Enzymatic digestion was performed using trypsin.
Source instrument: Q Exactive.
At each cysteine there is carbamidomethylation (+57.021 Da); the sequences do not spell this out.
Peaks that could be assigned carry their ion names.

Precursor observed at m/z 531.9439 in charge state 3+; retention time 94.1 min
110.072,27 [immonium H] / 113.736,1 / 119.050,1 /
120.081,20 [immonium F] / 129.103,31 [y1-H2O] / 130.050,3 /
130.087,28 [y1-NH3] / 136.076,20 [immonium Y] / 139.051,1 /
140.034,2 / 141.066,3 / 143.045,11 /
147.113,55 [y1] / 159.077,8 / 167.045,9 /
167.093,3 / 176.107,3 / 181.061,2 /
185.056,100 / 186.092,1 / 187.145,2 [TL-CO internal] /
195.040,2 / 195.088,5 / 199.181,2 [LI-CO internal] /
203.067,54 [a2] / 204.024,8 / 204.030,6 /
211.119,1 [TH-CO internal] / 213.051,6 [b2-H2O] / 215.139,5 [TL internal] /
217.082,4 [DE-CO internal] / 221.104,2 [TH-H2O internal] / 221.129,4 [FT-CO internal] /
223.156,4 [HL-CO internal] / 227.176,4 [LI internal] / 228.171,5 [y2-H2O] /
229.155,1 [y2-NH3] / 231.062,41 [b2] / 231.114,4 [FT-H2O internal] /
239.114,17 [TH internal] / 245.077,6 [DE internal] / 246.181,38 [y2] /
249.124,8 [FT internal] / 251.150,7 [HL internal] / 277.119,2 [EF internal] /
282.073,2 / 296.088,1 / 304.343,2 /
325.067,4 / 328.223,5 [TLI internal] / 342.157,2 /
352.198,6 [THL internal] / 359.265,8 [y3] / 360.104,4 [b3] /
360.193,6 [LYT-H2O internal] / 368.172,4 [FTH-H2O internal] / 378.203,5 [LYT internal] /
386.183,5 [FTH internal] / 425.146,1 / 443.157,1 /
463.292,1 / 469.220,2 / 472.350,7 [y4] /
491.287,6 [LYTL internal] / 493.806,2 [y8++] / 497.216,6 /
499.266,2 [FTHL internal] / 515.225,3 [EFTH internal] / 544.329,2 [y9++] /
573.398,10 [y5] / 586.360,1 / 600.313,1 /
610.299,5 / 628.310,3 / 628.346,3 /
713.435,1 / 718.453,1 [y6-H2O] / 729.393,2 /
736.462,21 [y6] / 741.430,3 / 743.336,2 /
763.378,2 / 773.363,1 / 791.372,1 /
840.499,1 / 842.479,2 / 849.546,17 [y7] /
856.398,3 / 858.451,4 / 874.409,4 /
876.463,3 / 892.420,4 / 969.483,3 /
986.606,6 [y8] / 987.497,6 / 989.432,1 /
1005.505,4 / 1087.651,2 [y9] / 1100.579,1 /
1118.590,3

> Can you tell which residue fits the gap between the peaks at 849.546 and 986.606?
The difference is 137.060, which corresponds to histidine (H), residue mass 137.059.

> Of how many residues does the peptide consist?
13 residues long.

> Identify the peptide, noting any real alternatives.
DDEFTHLYTLIVK [almost certain, 99%]

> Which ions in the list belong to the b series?
b2 and b3.

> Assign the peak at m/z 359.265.
The signal at m/z 359.265 corresponds to y3, namely the last 3 residues (IVK), charge 1+.

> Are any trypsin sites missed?
Zero missed sites.

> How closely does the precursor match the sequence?
Calculated m/z 531.9435 implies an error of +0.8 ppm.